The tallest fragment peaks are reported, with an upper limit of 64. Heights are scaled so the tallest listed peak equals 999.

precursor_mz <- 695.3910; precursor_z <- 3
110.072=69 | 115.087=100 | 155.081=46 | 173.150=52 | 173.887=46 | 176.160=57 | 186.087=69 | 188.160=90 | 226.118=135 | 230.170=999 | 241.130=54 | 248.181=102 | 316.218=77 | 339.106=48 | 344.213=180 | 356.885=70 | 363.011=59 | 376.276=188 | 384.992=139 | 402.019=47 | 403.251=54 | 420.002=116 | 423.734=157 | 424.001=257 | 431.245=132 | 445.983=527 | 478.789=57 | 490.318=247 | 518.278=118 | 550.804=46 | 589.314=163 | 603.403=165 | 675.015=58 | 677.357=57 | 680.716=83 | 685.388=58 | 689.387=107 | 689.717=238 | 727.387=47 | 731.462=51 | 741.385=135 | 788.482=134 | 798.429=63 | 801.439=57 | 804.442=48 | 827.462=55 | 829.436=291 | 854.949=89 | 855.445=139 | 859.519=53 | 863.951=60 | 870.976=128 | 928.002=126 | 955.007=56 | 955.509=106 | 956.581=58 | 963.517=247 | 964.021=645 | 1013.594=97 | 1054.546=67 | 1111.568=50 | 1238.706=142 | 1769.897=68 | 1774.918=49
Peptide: [+229.1629]-NSSATRPQGPAGQLNK[+229.1629] (firm)
Molecular formula: C82[13C]8H152N26[15N]2O28
Precursor error: -1.4 ppm
Matched intensity: 55%
Cleavages seen: 13 of 15
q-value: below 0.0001
Protein: Ribosomal RNA processing protein 1 homolog B (Rrp1b, Q91YK2)
Protein's organism: Mus musculus
Neutral mass: 2083.151 Da
Fragment assignments:
ion	m/z
intact tag	230.170
b6-NH3	829.436
y2	490.318
p-NH3³⁺	689.717
y1	376.276
b1	344.213
y3	603.403
b4	589.314
b6²⁺	423.734
y10	1238.706
b15²⁺ iso1	855.445
b13²⁺	741.385
internal-GPA	226.118
y5	788.482
b2	431.245
y15²⁺	870.976
b3	518.278
p-H2O³⁺	689.387
y8	1013.594
b15²⁺	854.949
a1	316.218
b8-NH3	1054.546
y7	956.581
y7²⁺	478.789
b12²⁺	677.357
y14²⁺	827.462
a2	403.251
y6	859.519
y4	731.462
b9-NH3	1111.568

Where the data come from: The sample material stems from Mus musculus. Sample details: material: CD4+ T cell blasts; extract: streptavidin affinity purification; mixed: p110δ-AviTag vs control pull-down, unstimulated vs TCR-stimulated. Cleavage enzyme: trypsin. The peptide ions were fragmented by HCD; the mass spectrometer was Q Exactive Plus.